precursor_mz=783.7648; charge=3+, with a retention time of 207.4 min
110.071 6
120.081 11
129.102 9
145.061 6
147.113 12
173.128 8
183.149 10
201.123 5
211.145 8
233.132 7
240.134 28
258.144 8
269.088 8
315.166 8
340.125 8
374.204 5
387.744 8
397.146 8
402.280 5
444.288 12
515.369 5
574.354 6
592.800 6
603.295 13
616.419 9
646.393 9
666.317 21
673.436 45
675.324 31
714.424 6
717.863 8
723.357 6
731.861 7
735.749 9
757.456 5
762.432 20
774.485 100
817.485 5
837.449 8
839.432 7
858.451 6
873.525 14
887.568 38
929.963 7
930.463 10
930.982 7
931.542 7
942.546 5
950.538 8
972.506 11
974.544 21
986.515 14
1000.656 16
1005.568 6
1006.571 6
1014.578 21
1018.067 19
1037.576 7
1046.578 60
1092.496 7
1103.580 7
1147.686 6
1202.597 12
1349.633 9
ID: GSIGSSDIRETVM(+15.99)IITGTLVRK
Match probability: 0.99
Modified residues: oxidation on M13; Formula: C99H177N29O34S; Calculated monoisotopic mass: 2348.2733 Da; Precursor mass error: -0.3 ppm; Bond coverage: 14 of 21; Protein's organism: Homo sapiens; Precursor neutral mass: 2348.273 Da; Residues the ladder does not order: G1-S2, S6-D7, I8-V12, V20-R21
Peaks accounted for:
110.071 6 none
120.081 11 none
129.102 9 y1-18
145.061 6 b2
147.113 12 y1
173.128 8 int SI-28
183.149 10 none
201.123 5 int SI
211.145 8 none
233.132 7 none
240.134 28 b3-18
258.144 8 b3
269.088 8 none
315.166 8 b4
340.125 8 none
374.204 5 none
387.744 8 y7(2+)
397.146 8 none
402.280 5 y3
444.288 12 y8(2+)
515.369 5 y4
574.354 6 y10(2+)
592.800 6 b12-18(2+)
603.295 13 none
616.419 9 y5
646.393 9 none
666.317 21 b13-18(2+)
673.436 45 y6
675.324 31 b13(2+)
714.424 6 none
717.863 8 none
723.357 6 b14-17(2+)
731.861 7 b14(2+)
735.749 9 y20(3+)
757.456 5 y7-17
762.432 20 prec-64(3+)
774.485 100 y7
817.485 5 none
837.449 8 none
839.432 7 none
858.451 6 b17-18(2+)
873.525 14 y15(2+)
887.568 38 y8
929.963 7 none
930.463 10 none
930.982 7 none
931.542 7 none
942.546 5 y17-64(2+)
950.538 8 none
972.506 11 none
974.544 21 y17(2+)
986.515 14 none
1000.656 16 y9
1005.568 6 none
1006.571 6 none
1014.578 21 y19-64(2+)
1018.067 19 y18(2+)
1037.576 7 y19-18(2+)
1046.578 60 y19(2+)
1092.496 7 none
1103.580 7 none
1147.686 6 y10
1202.597 12 b12
1349.633 9 b13

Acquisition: Organism of origin: Homo sapiens. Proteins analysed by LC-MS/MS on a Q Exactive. Experimental condition: method: Q Exactive, LC-MS/MS. The digesting enzyme was trypsin. Ion dissociation was performed by HCD.